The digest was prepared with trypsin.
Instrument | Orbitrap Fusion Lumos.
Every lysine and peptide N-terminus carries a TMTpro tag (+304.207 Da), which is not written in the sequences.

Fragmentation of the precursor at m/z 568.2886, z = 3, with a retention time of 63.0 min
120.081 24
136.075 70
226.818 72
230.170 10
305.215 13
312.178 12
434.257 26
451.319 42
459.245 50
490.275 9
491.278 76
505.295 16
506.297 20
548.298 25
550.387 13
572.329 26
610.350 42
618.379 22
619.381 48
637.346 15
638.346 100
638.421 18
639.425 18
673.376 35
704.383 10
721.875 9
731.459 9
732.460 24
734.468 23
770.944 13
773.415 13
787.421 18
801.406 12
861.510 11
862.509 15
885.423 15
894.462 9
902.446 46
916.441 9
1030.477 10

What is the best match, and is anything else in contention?
- EGFYN(deam)NTIFHR (prob. 95%)

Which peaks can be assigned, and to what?
ion	m/z
b3	638.346
b2	491.278
immonium Y	136.075
y3	459.245
y7	902.446
a3	610.350
y5	673.376
y4	572.329
b1	434.257
immonium F	120.081
y6	787.421
y7-NH3	885.423
a4	773.415
whole tag	305.215
b4	801.406
y2	312.178
b6	1030.477
b5	916.441